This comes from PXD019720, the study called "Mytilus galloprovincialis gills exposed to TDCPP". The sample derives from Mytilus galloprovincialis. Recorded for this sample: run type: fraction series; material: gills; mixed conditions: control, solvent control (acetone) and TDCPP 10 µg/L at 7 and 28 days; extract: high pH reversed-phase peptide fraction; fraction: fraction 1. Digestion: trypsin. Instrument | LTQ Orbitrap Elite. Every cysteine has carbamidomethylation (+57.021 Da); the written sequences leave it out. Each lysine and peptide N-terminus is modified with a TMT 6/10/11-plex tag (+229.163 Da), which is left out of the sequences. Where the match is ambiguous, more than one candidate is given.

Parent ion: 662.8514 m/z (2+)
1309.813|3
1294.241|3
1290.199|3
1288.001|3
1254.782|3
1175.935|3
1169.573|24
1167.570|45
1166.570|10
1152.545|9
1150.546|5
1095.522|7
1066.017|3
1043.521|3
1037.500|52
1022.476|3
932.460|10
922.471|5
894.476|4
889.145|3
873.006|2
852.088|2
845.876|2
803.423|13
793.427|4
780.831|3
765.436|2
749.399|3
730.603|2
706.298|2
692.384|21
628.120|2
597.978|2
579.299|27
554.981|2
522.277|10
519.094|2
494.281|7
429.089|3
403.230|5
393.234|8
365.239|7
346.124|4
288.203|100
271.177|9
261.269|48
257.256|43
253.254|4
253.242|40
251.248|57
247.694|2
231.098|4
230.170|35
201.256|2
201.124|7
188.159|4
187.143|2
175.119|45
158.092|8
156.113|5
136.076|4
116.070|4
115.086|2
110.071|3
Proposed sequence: YEGITEDIR
ID confidence: secure, 99%
Runners-up: n/a
Modified residues: only the fixed ones
Monoisotopic mass: 1323.6873 Da
Mass error: +0.7 ppm
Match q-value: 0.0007
Organism: Mytilus galloprovincialis
Peak identities:
136.08 → immonium Y
158.09 → y1-NH3
175.12 → y1
230.17 → whole tag
231.10 → internal TE
271.18 → y2-NH3
288.20 → y2
346.12 → internal TED
365.24 → a1
393.23 → b1
403.23 → y3
494.28 → a2
522.28 → b2
579.30 → b3
692.38 → b4
765.44 → a5
793.43 → b5
803.42 → y7
894.48 → a6
922.47 → b6
932.46 → y8
1037.50 → b7